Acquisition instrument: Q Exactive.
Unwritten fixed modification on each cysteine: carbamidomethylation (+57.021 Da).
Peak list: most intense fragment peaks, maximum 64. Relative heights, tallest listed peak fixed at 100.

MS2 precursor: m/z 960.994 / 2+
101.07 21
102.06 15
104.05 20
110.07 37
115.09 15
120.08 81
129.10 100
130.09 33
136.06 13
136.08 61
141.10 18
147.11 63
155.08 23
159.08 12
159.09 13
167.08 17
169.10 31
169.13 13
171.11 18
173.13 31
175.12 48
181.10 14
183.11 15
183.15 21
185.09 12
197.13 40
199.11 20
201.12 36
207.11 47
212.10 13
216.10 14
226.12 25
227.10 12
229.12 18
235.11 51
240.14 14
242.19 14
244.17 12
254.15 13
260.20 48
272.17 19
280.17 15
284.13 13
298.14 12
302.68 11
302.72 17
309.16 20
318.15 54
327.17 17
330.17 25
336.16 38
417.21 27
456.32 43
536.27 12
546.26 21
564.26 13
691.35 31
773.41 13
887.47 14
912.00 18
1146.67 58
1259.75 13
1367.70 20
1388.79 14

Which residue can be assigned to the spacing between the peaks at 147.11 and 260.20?
That is a gap of 113.09, so it matches leucine or isoleucine (L/I) (residue mass 113.08).

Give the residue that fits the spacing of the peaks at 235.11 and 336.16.
That is a gap of 101.05, so it matches threonine (T) (residue mass 101.05).

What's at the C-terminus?
K, lysine.

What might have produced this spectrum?
SFTVELPERPQT[+79.9663]PVIK, probability 0.99

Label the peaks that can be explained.
y1-H2O	129.10
F immonium	120.08
y1	147.11
y10-H3PO4	1146.67
b3-H2O	318.15
b2	235.11
y2	260.20
a2	207.11
y4	456.32
b3	336.16
y1-NH3	130.09
b4-H2O	417.21
int TVE	330.17
b5-H2O	546.26
Q immonium	101.07
b12-H3PO4	1367.70
p-H3PO4^2+	912.00
E immonium	102.06
y2-H2O	242.19
y12-H3PO4	1388.79
b5	564.26
y11-H3PO4	1259.75
a5	536.27

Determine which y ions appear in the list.
y1, y2 and y4.

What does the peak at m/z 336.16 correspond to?
m/z 336.16 is assigned as b3, that is, the first 3 residues (SFT), charge 1+.

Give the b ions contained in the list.
b2, b3 and b5.